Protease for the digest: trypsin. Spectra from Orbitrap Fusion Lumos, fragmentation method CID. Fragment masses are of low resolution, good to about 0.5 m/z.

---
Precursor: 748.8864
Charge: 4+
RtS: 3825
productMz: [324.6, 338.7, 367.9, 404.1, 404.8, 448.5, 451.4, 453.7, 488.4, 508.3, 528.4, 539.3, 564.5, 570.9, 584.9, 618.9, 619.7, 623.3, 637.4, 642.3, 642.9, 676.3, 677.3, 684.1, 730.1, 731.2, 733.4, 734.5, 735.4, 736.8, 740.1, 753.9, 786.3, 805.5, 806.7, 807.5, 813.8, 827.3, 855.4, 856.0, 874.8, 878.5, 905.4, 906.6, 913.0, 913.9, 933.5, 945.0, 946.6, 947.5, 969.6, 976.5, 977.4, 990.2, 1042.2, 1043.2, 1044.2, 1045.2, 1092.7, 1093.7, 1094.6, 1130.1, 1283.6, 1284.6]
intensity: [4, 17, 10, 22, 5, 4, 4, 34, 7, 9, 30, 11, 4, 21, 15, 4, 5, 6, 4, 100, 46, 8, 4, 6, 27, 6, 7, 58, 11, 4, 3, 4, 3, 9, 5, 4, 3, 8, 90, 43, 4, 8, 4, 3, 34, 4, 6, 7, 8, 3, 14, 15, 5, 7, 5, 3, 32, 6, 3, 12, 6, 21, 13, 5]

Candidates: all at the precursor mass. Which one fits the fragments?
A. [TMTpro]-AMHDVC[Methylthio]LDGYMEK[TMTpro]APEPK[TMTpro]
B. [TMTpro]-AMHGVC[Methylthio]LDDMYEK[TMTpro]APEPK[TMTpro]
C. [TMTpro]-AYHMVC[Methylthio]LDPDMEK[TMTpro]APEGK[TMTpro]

C, that is, [TMTpro]-AYHMVC[Methylthio]LDPDMEK[TMTpro]APEGK[TMTpro]. Per candidate, the matched b and y ions number 3 for A, 3 for B and 32 for C.

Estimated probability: 99%
Assigned peaks: 338.7 [b3^2], 367.9 [y4^2], 404.1 [b4^2], 451.4 [y1], 453.7 [b5^2], 508.3 [y2], 528.4 [b6^2], 539.3 [b2], 570.9 [y10^3], 584.9 [b7^2], 637.4 [y3], 642.3 [b8^2], 676.3 [b3], 677.3 [b3 isotope], 734.5 [y4], 735.4 [y4 isotope], 805.5 [y5], 806.7 [y5 isotope], 813.8 [b11^2], 855.4 [y10^2], 913.0 [y11^2], 969.6 [y12^2], 1044.2 [y13^2], 1093.7 [y14^2], 1130.1 [b14^2], 1283.6 [b8], 1284.6 [b8 isotope]